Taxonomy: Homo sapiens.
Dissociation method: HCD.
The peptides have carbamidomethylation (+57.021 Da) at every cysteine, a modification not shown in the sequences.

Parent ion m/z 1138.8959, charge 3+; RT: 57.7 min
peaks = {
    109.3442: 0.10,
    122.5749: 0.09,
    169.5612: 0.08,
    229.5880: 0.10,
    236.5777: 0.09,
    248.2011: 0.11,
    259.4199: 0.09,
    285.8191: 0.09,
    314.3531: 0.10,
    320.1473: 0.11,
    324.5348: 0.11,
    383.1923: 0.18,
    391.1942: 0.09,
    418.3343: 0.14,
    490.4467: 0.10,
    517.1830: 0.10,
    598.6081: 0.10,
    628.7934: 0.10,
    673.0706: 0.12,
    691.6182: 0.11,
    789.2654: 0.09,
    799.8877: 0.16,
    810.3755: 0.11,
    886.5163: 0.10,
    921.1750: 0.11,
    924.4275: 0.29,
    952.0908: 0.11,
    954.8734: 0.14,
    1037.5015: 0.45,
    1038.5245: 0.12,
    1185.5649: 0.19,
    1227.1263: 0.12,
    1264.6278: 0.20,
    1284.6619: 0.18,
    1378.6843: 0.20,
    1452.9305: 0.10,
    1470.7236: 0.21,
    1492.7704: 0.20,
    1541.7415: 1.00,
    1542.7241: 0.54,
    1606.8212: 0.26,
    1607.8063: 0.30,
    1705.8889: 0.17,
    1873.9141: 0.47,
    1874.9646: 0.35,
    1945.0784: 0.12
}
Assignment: CQLGDRLNVEVDAAPAVDLNQVLNETRNQY (confidence 90%)
Elemental formula: C143H232N44O51S
Calculated monoisotopic mass: 3413.6634 Da
Mass error: +0.7 ppm
Intensity explained: 43%
Cleavages seen: 9 of 29
Protein: Keratin, type I cuticular Ha3-II (KRT33B, Q14525)
Protein positions: 203-232
Organism: Homo sapiens
Precursor neutral mass: 3413.666 Da
Labelled peaks:
ion	m/z
y6	810.3755
y7	924.4275
y8	1037.5015
y10	1264.6278
y11	1378.6843
y16	1873.9141
b10	1185.5649
b11	1284.6619
b13	1470.7236
b14	1541.7415
b9-H2O	1038.5245
PAVD internal	383.1923